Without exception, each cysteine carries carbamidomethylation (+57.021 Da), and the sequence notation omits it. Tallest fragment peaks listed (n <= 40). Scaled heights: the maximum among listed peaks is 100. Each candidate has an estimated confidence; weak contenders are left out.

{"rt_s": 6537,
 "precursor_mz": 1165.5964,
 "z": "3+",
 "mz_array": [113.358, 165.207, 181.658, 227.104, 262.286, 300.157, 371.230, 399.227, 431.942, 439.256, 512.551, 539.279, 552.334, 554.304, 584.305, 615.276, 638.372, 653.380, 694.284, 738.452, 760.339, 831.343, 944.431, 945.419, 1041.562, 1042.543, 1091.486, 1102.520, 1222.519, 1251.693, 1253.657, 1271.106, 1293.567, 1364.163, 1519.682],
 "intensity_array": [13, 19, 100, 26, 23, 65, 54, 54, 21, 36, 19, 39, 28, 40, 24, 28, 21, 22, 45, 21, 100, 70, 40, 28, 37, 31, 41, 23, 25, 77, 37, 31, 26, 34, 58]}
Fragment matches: 227.104: int. PE, 300.157: b3, 371.230: a4, 399.227: b4, 439.256: int. PELV, 638.372: b13-H2O²⁺, 694.284: y5, 760.339: y12²⁺, 831.343: y6, 944.431: y7, 1091.486: y8, 1222.519: y9, 1271.106: y22²⁺, 1293.567: y10, 1519.682: y12
Assignment: LADVVSAIGKPELVIIGANDPEAMFLHTEECR (probable)
Mods: only the fixed ones
Molecular formula: C153H248N40O49S2
Monoisotopic mass: 3493.7585 Da
Protein match: Adenosine kinase (adoK, P9WID5)
Precursor neutral mass: 3493.767 Da
Order not fixed by the main ion series: L1-D3, V5-K10, P11-D20, P21-E22, T28-R32

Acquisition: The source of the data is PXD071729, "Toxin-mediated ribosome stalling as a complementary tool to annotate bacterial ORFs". Sample organism: Mycobacterium tuberculosis H37Rv. Protease used: trypsin. Spectra were acquired on Orbitrap Eclipse.